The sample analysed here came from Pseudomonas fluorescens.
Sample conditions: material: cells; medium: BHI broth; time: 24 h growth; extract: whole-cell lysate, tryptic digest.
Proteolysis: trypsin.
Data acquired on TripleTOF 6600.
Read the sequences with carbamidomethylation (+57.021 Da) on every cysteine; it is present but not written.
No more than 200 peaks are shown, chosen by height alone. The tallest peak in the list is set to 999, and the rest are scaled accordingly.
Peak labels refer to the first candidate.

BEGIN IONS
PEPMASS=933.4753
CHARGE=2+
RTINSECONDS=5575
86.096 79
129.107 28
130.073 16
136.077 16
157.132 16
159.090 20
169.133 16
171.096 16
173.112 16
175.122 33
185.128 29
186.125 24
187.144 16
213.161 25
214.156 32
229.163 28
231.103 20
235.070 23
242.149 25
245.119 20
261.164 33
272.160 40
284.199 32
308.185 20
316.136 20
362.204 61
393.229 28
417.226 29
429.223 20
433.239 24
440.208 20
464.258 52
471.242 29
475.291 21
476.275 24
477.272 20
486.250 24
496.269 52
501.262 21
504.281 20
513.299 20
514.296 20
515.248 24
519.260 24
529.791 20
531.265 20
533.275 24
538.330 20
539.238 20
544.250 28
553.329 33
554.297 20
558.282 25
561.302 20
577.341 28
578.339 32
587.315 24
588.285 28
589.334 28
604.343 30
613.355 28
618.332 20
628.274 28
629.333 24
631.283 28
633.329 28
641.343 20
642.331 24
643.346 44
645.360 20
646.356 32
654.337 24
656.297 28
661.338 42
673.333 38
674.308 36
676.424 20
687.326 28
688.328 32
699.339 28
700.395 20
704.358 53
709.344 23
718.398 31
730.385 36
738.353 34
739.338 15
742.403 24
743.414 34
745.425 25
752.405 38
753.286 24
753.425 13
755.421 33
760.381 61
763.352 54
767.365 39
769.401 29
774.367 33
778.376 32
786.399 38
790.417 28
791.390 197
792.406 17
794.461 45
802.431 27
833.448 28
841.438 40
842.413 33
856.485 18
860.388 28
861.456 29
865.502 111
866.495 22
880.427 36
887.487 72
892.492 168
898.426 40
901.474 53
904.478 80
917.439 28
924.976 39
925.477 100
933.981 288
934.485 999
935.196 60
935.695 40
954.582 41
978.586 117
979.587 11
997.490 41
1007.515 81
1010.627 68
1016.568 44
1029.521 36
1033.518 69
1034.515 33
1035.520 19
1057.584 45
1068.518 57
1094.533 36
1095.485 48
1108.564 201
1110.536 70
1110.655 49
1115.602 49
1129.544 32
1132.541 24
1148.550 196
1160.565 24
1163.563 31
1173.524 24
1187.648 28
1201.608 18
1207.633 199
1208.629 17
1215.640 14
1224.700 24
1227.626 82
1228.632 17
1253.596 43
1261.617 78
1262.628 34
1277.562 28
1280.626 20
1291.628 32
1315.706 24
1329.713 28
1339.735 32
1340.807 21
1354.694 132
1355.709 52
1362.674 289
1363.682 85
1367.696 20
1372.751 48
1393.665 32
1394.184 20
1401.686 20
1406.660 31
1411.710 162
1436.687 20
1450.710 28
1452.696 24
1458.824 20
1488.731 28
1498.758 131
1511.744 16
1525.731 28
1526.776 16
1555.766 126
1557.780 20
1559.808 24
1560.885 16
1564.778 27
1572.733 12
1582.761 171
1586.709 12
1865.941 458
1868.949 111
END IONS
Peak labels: precursor = 1865.941, y13 = 1362.674, y8 = 791.390, y11 = 1148.550, y15 = 1582.761, y13 isotope = 1363.682, y9 = 904.478, L/I immonium = 86.096, y12 = 1261.617, y10 = 1033.518, y4 = 362.204, y7 = 704.358, int ITG = 272.160, precursor-NH3++ = 924.976, y13-NH3++ = 673.333, y12 isotope = 1262.628, y8-NH3 = 774.367, y10 isotope = 1034.515, b3 = 284.199, b2 = 185.128, int LDEL = 471.242, y14 = 1525.731, y7-NH3 = 687.326, b8 = 833.448, b6-H2O = 587.315, y2-H2O = 186.125, y5 = 475.291, b7-H2O = 700.395, b5 = 504.281, y10 2nd isotope = 1035.520, Y immonium = 136.077, a2 = 157.132
Suggested sequence: LAVGYTLDELSNDITGGK (confidence 0.99)
Elemental formula: C81H132N20O30 | Error: -3.1 ppm | Protein: Carbamoyl phosphate synthase large chain (carB, A0AAE2AUZ4) | Residues: 326-343 | Organism: Pseudomonas fluorescens | Precursor neutral mass: 1864.936 Da | Residues the ladder does not order: L1-A2, N12-D13, T15-K18